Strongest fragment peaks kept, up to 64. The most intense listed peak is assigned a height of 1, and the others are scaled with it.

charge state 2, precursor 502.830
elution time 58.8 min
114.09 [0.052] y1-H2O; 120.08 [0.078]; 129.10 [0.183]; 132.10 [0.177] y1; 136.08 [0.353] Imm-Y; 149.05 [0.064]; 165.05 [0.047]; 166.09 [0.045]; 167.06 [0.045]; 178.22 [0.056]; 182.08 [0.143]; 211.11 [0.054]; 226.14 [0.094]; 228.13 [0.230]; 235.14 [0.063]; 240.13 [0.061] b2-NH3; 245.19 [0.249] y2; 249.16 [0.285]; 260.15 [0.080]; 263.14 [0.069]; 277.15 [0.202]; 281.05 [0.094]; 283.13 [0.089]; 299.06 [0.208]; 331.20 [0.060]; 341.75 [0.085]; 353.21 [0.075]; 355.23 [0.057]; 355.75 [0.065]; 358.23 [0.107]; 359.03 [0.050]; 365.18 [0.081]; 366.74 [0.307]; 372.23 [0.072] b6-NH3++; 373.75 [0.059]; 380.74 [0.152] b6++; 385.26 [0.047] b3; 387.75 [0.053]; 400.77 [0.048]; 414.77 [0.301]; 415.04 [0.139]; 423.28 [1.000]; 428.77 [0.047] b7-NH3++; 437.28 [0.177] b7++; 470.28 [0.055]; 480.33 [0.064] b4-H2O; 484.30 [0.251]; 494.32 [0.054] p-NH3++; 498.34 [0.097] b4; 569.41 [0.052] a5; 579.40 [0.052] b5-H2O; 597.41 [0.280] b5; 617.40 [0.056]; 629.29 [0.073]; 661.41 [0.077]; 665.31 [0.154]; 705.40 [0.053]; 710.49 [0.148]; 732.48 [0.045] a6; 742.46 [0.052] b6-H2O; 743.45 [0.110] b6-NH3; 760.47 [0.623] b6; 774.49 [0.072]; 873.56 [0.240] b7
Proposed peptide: KQKLVYIL - 98%
Mods: none
Explained intensity: 35%
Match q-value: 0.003
Protein: Splicing factor 3B subunit 3 (SF3B3, Q15393)
Taxon: Homo sapiens
Precursor neutral mass: 1003.645 Da

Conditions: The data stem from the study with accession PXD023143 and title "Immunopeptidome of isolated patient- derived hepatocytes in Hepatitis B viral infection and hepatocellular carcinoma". Organism(s): Homo sapiens. Conditions of this sample: extract: HLA-I bound peptides (immunoprecipitation). Digestion: none; peptides measured without protease treatment. Fragmentation by HCD; spectra measured on Orbitrap Fusion Lumos.